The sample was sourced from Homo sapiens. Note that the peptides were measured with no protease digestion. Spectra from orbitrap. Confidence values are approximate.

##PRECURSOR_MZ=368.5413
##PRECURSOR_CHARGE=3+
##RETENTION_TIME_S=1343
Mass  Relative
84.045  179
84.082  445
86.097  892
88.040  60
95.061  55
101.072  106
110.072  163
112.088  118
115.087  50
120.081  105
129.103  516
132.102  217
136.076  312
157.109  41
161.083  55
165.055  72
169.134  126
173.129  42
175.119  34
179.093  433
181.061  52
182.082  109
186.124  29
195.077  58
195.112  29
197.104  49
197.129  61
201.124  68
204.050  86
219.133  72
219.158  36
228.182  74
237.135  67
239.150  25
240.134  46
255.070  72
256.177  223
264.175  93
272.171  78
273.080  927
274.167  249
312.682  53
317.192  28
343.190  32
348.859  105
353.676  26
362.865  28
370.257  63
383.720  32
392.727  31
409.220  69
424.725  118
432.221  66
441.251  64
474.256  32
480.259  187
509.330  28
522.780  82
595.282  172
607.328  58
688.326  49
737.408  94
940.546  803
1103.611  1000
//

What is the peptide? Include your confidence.
#1 RVPRDAARY (99%)

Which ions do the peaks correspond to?
imm. D 88.040
imm. R-NH3 112.088
imm. Y 136.076
y2-NH3++ 161.083
y1+ 182.082
a2+ 228.182
b2-NH3+ 239.150
b2+ 256.177
b5++ 312.682
p-NH3+++ 362.865
b7++ 383.720
y3+ 409.220
y7++ 424.725
y8++ 474.256
y4+ 480.259
b4+ 509.330
y5+ 595.282
b5-NH3+ 607.328
p+ 1103.611

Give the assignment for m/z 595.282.
m/z 595.282 corresponds to y5+, i.e. the last 5 residues (DAARY), charge 1+.

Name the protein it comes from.
Twinfilin-2 (TWF2, Q6IBS0), residues 228 to 236.